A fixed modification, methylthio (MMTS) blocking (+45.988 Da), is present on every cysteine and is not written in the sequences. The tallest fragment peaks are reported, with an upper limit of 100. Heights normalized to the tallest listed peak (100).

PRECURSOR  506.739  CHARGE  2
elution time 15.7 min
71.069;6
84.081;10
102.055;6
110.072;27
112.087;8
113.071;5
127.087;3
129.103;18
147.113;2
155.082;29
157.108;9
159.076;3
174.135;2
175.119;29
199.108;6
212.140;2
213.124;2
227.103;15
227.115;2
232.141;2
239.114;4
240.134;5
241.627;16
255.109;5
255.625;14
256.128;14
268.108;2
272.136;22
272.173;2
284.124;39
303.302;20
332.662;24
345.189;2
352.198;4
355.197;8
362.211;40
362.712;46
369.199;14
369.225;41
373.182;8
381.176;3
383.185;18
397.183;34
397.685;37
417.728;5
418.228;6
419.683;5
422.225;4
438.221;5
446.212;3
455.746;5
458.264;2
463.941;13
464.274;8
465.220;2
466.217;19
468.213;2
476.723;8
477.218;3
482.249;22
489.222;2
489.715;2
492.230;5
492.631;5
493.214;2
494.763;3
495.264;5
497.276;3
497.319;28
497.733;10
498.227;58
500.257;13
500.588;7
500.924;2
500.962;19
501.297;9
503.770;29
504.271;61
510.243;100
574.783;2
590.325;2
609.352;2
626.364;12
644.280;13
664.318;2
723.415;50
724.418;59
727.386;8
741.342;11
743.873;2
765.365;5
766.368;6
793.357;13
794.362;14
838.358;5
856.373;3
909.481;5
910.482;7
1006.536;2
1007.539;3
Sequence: RDWGEHGR
Conf.: 0.98
Modified residues: none
Share of listed intensity explained: 17%
Cleavages seen: 5 of 7
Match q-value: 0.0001
Species: Mus musculus
Observed mass: 1011.463 Da
Assigned peaks: 175.119 is y1; 232.141 is y2; 369.199 is y3; 741.342 is y6; 856.373 is y7; 272.136 is b2; 644.280 is b5; 838.358 is b7; 419.683 is b7^2+; 157.108 is y1-18; 255.109 is b2-17; 497.733 is precursor-18^2+; 498.227 is precursor-17^2+; 102.055 is Imm-E; 110.072 is Imm-H; 112.087 is Imm-R-17
Likely interfering peptide: RDTHPGEPEKPPR [z=3] - 272.173 is y2; 369.225 is y3; 373.182 is b3; 497.319 is y4; 510.243 is b4; 626.364 is y5; 664.318 is b6; 723.415 is y6; 793.357 is b7; 909.481 is y8; 1006.536 is y9

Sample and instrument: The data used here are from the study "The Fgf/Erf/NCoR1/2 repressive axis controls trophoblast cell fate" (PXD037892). Sample organism: Mus musculus. Anti-FLAG M2 co-immunoprecipitation from nuclear extracts of Tbl1x-3xFlag trophoblast stem cells; on-bead trypsin/LysC digestion; nano RSLC coupled to Orbitrap Fusion Lumos or Q Exactive HF. Digestion enzyme: trypsin. Precursor fragmentation: HCD.